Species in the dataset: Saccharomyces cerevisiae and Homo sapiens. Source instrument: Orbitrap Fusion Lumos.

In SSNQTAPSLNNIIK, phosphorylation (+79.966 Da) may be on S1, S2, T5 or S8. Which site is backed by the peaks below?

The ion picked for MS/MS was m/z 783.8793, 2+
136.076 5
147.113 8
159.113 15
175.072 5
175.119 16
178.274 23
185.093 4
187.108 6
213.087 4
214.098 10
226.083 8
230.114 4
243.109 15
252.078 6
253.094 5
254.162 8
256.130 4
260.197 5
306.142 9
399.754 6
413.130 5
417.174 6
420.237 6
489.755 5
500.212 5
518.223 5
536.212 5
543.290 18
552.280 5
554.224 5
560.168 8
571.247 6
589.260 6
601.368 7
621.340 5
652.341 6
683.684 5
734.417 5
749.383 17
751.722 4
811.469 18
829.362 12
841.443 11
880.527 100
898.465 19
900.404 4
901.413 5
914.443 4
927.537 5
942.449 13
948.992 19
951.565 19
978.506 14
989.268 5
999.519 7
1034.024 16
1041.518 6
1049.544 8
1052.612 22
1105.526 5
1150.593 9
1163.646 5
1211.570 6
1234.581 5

Agreement with b6 at 589.260, y8 at 978.506 and y9 at 1049.544 is found for S8 but not for T5. Localization to S8 is in line with y8 at 978.506, y9 at 1049.544 and y10 at 1150.593; localization to S2 is not. The observation of y8 at 978.506, y9 at 1049.544 and y10 at 1150.593 is consistent with S8 and inconsistent with S1. SSNQTAPS[Phospho]LNNIIK, modified at S8.

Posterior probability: 99%
Fragment annotation: 880.527 y8-H3PO4; 1052.612 y10-H3PO4; 951.565 y9-H3PO4; 978.506 y8; 1150.593 y10; 147.113 y1; 1049.544 y9; 601.368 y5; 589.260 b6; 571.247 b6-H2O; 417.174 b4; 518.223 b5; 175.072 b2; 260.197 y2; 489.755 y8^2; 500.212 b5-H2O